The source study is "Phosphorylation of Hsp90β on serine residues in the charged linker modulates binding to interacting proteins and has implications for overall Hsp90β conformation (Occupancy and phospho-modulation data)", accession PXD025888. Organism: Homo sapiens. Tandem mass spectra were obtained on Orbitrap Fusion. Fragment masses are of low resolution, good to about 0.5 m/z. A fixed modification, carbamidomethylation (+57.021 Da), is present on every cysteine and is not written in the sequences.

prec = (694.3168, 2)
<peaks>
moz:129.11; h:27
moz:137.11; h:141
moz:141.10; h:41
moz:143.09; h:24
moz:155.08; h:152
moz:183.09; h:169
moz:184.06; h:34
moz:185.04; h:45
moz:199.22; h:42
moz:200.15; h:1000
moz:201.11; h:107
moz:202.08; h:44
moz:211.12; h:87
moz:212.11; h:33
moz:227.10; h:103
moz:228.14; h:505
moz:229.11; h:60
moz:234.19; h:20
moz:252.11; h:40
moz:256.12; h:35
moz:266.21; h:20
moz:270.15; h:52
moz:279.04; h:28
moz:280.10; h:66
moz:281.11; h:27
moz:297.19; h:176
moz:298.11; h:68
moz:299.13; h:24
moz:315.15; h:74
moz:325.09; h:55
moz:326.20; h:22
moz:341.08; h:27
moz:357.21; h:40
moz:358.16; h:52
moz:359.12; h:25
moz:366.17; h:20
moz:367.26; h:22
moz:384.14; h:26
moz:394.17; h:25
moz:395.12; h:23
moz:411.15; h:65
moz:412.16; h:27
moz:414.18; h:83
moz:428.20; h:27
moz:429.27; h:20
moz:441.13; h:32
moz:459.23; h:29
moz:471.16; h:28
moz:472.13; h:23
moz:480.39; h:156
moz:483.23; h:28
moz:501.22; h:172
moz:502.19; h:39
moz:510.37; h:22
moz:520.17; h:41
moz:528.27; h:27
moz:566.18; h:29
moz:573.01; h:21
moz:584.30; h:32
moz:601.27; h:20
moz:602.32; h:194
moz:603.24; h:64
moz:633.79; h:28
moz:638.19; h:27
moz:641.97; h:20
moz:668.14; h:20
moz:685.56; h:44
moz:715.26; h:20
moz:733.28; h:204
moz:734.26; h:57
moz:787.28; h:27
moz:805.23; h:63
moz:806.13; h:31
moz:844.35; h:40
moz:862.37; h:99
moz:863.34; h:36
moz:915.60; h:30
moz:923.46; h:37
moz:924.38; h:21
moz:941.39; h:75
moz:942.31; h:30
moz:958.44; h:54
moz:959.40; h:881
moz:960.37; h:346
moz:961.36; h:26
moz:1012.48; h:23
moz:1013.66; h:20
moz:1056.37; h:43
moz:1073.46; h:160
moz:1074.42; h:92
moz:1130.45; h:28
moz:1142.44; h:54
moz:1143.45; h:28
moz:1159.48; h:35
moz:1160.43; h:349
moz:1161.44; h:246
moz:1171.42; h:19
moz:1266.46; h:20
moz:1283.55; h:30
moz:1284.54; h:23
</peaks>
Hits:
1. NLSNPEMTSGSDK[Label:13C(6)15N(2)], probability 99%
Calculated monoisotopic mass: 1386.6177 Da
Source protein: NF-kappa-B-repressing factor (NKRF, O15226)
Residues: 184-196
Protein's organism: Homo sapiens
Order taken from the database: N1-L2
Annotated peaks: 155.08 y1, 270.15 y2, 357.21 y3, 414.18 y4, 501.22 y5, 602.32 y6, 733.28 y7, 862.37 y8, 959.40 y9, 480.39 y9^2, 1073.46 y10, 1160.43 y11, 228.14 b2, 315.15 b3, 137.11 y1-18, 252.11 y2-18, 483.23 y5-18, 584.30 y6-18, 715.26 y7-18, 844.35 y8-18, 941.39 y9-18, 1056.37 y10-17, 1142.44 y11-18, 211.12 b2-17, 297.19 b3-18, 411.15 b4-18, 638.19 b6-17, 200.15 a2, 502.19 y5 13C, 603.24 y6 13C, 734.26 y7 13C, 863.34 y8 13C, 960.37 y9 13C, 1074.42 y10 13C, 1161.44 y11 13C